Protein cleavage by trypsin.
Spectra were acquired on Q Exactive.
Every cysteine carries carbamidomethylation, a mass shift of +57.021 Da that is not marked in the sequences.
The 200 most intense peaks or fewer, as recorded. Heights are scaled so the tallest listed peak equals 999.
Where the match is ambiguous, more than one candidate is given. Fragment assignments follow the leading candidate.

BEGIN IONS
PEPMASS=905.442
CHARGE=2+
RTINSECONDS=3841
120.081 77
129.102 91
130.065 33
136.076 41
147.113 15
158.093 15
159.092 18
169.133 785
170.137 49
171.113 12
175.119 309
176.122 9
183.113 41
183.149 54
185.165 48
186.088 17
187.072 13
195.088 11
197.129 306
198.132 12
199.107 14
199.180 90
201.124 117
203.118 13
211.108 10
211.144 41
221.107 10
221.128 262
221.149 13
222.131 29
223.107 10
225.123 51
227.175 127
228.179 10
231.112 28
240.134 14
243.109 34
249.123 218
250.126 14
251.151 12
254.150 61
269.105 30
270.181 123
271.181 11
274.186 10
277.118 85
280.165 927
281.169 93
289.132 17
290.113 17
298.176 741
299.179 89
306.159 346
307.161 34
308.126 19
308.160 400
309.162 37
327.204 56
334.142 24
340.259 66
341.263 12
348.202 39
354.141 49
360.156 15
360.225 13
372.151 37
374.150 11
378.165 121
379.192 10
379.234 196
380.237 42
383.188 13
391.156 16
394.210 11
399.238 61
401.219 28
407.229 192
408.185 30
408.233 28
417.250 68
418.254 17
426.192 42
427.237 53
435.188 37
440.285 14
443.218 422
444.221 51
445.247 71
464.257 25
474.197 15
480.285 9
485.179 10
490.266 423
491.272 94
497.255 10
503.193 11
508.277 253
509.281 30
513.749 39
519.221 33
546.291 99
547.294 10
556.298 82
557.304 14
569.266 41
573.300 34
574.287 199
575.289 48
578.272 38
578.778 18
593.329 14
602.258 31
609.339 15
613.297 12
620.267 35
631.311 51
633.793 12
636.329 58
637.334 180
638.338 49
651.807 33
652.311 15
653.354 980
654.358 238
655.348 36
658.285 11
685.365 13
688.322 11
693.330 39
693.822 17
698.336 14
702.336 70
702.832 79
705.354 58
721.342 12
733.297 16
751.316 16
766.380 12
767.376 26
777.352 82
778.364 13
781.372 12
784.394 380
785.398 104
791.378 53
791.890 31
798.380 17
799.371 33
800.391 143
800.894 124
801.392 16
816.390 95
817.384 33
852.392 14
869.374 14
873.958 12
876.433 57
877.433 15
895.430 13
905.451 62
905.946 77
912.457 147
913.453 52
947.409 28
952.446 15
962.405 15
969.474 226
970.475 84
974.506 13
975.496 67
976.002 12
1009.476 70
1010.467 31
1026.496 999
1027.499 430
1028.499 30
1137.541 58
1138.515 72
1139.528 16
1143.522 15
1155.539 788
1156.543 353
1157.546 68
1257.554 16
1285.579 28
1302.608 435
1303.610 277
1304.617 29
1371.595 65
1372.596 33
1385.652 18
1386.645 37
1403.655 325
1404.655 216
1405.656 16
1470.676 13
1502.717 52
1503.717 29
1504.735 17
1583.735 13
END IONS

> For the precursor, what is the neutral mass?
That works out to 1808.869 Da: (m/z − 1.00728) × 2.

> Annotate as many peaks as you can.
175.119 [y1 +R]; 306.159 [y2 +M]; 443.218 [y3 +H]; 556.298 [y4 +I]; 653.354 [y5 +P]; 912.457 [y7 +QM]; 969.474 [y8 +G]; 513.749 [y9++ +G]; 1155.539 [y10 +E]; 578.272 [y10++]; 1302.608 [y11 +F]; 651.807 [y11++]; 1403.655 [y12 +T]; 702.336 [y12++]; 1502.717 [y13 +V]; 800.391 [y14++ +P]; 211.108 [b2 +(pyro)-QV]; 308.160 [b3 +P]; 407.229 [b4 +V]; 508.277 [b5 +T]; 655.348 [b6 +F]; 784.394 [b7 +E]; 1026.496 [b10 +GGQ]; 158.093 [y1-NH3]; 289.132 [y2-NH3]; 426.192 [y3-NH3]; 636.329 [y5-NH3]; 895.430 [y7-NH3]; 952.446 [y8-NH3]; 1138.515 [y10-NH3]; 569.266 [y10-H2O++]; 1285.579 [y11-NH3]; 1385.652 [y12-H2O]; 693.330 [y12-H2O++]; 693.822 [y12-NH3++]; 490.266 [b5-H2O]; 637.334 [b6-H2O]; 766.380 [b7-H2O]; 183.113 [a2]; 280.165 [a3]; 379.234 [a4]; 480.285 [a5]; 905.451 [parent++]; 169.133 [int VP-CO]; 183.149 [int PI-CO]; 186.088 [int GQ]; 187.072 [int EG]; 197.129 [int VP]; 201.124 [int VT]; 211.144 [int PI]; 221.128 [int TF-CO]; 231.112 [int TF-H2O]; 243.109 [int GGQ]; 249.123 [int TF]; 251.151 [int IH]; 269.105 [int HM]; 277.118 [int FE]; 298.176 [int PVT]; 334.142 [int FEG]; 348.202 [int PIH]; 360.156 [int TFE-H2O]; 372.151 [int EGGQ]; 374.150 [int GGQM]; 378.165 [int TFE]; 391.156 [int FEGG]; 435.188 [int TFEG]; 445.247 [int PVTF]; 574.287 [int PVTFE]; 631.311 [int PVTFEG]; 120.081 [immonium F]; 170.137 [int VP-CO iso1]; 176.122 [y1 iso1]; 198.132 [int VP iso1]; 222.131 [int TF-CO iso1]; 250.126 [int TF iso1]; 281.169 [a3 iso1]; 299.179 [int PVT iso1]; 307.161 [y2 iso1]; 309.162 [b3 iso1]; 380.237 [a4 iso1]; 408.233 [b4 iso1]; 444.221 [y3 iso1]; 491.272 [b5-H2O iso1]; 509.281 [b5 iso1]; 557.304 [y4 iso1]; 575.289 [int PVTFE iso1]; 578.778 [y10++ iso1]; 638.338 [b6-H2O iso1]; 652.311 [y11++ iso1]; 654.358 [y5 iso1]; 702.832 [y12++ iso1]; 785.398 [b7 iso1]; 800.894 [y14++ iso1]; 801.392 [y14++ iso2]; 905.946 [parent++ iso1]; 913.453 [y7 iso1]; 970.475 [y8 iso1]; 1027.499 [b10 iso1]; 1028.499 [b10 iso2]; 1139.528 [y10-NH3 iso1]; 1156.543 [y10 iso1]; 1157.546 [y10 iso2]; 1303.610 [y11 iso1]; 1304.617 [y11 iso2]; 1404.655 [y12 iso1]; 1405.656 [y12 iso2]; 1503.717 [y13 iso1]; 1504.735 [y13 iso2]

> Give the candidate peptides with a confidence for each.
(pyro)-QVPVTFEGGQMPIHMR
Chance of being right: 0.99
Could also be: n/a

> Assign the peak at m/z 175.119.
Peak at m/z 175.119, assigned y1: the last residue (R), charge 1+.

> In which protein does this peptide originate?
Large ribosomal subunit protein uL15 (rplO, P9WHD7), residues 44 to 59.